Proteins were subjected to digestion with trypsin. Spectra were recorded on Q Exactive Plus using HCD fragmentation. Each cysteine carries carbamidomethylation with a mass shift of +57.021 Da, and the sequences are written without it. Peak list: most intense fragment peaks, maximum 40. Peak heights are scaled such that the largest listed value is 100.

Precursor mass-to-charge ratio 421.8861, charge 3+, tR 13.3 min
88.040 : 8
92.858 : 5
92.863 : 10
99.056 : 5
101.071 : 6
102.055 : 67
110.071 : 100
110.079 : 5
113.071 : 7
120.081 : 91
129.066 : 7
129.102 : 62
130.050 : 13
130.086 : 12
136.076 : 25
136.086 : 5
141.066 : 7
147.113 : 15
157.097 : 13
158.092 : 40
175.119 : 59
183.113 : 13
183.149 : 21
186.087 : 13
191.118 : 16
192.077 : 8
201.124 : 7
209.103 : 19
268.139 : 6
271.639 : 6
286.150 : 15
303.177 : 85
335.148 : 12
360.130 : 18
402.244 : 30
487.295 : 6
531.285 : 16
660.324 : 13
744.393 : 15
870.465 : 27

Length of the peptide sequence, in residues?
12 residues.

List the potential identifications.
NAAHPIEEVGAR (prob. 99%)

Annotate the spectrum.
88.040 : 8 [unassigned]
92.858 : 5 [unassigned]
92.863 : 10 [unassigned]
99.056 : 5 [unassigned]
101.071 : 6 [GA-CO internal]
102.055 : 67 [imm E]
110.071 : 100 [imm H]
110.079 : 5 [unassigned]
113.071 : 7 [unassigned]
120.081 : 91 [unassigned]
129.066 : 7 [GA internal]
129.102 : 62 [VG-CO internal]
130.050 : 13 [unassigned]
130.086 : 12 [unassigned]
136.076 : 25 [unassigned]
136.086 : 5 [unassigned]
141.066 : 7 [unassigned]
147.113 : 15 [unassigned]
157.097 : 13 [VG internal]
158.092 : 40 [a2]
175.119 : 59 [y1]
183.113 : 13 [unassigned]
183.149 : 21 [unassigned]
186.087 : 13 [b2]
191.118 : 16 [unassigned]
192.077 : 8 [unassigned]
201.124 : 7 [unassigned]
209.103 : 19 [AH internal]
268.139 : 6 [unassigned]
271.639 : 6 [unassigned]
286.150 : 15 [y3-NH3]
303.177 : 85 [y3]
335.148 : 12 [unassigned]
360.130 : 18 [unassigned]
402.244 : 30 [y4]
487.295 : 6 [unassigned]
531.285 : 16 [y5]
660.324 : 13 [y6]
744.393 : 15 [unassigned]
870.465 : 27 [y8]

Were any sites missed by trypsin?
None.

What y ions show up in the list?
y1, y3, y4, y5, y6 and y8.

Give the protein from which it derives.
Ketol-acid reductoisomerase (NADP(+)) (ilvC, A0A9W6GR54, Methylocystis echinoides), residues 309 to 320.